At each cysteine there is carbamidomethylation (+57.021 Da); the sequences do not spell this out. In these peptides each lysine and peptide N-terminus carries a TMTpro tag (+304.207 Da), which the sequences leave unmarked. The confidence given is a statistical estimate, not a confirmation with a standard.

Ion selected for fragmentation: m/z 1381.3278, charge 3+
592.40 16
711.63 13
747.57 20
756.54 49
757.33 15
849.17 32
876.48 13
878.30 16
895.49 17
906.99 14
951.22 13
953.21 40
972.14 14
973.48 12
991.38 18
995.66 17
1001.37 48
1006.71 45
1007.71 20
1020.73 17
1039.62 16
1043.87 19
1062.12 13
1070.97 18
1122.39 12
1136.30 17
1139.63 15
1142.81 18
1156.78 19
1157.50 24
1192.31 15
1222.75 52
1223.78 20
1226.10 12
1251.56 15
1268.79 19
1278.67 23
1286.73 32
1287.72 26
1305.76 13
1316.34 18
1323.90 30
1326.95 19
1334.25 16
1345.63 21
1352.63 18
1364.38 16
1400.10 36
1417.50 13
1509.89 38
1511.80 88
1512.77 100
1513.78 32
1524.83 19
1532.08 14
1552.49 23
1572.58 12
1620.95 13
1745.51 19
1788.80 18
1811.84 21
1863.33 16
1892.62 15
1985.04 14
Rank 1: IYEGQVEVTGDEYNVESIDGQPGAFTCYLDAGLAR with an M+1 precursor
Certainty: strong, 90%
Modifications: only the fixed ones
Molecular formula: C175[13C]7H275N43[15N]2O63S
Calculated monoisotopic mass: 4139.9595 Da
Fragment ions: 1512.77 = y14+ iso1; 1511.80 = y14+; 1222.75 = b8+; 756.54 = y14++; 1006.71 = y19++; 1509.89 = y28++; 1286.73 = y11+; 849.17 = y16++; 1323.90 = y24++; 1287.72 = y11+ iso1; 1552.49 = b26++; 1811.84 = y17+; 1223.78 = b8+ iso1; 1156.78 = b18-H2O++; 1070.97 = y20++; 895.49 = b5+; 1863.33 = b31++; 1364.38 = b22++; 1139.63 = y10+; 1251.56 = b20++; 1305.76 = b9-H2O+; 1062.12 = y20-H2O++

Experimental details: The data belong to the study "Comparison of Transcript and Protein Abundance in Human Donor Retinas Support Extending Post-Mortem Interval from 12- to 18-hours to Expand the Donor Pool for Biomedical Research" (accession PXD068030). This one is from Homo sapiens. Conditions of this sample: material: retina (macular punch inferior to fovea); mixed in multiplex: post-mortem interval 12 h and 18 h, 7 donors; fraction: high pH fraction 22% acetonitrile. The digest was prepared with trypsin. Acquisition details: instrument Orbitrap Eclipse, fragmentation CID. Low-resolution MS/MS; allow 0.5 m/z on fragment masses.